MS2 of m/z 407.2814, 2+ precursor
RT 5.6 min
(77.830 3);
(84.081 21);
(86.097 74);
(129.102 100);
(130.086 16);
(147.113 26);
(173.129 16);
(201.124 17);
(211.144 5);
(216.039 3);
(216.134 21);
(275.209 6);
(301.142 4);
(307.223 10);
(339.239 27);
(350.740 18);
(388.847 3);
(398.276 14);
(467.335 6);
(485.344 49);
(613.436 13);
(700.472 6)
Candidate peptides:
1) LSKPLKK: 0.99
Modifications: none; Elemental formula: C38H72N10O9; Precursor error: -0.2 ppm; Bonds covered: 5 of 6; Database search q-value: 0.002; From protein: Trifunctional purine biosynthetic protein adenosine-3 (A0A7M7G3M4); Position in protein: 803-809; Species: Nasonia vitripennis; Observed mass: 812.548 Da; Residues whose order the peaks leave open: P4-L5
Ions assigned: 147.113 -> y1 +K; 275.209 -> y2 +K; 485.344 -> y4 +PL; 613.436 -> y5 +K; 307.223 -> y5(2+); 700.472 -> y6 +S; 350.740 -> y6(2+); 201.124 -> b2 +LS; 129.102 -> y1-H2O; 130.086 -> y1-NH3; 467.335 -> y4-H2O; 173.129 -> a2; 398.276 -> prec-H2O(2+); 211.144 -> internal PL; 216.134 -> internal SK; 339.239 -> internal KPL; 84.081 -> imm. K-NH3; 86.097 -> imm. L/I

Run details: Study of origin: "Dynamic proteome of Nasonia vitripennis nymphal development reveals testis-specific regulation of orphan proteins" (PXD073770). Derived from Nasonia vitripennis. The proteins underwent trypsin digestion. Analysis was carried out on Q Exactive HF.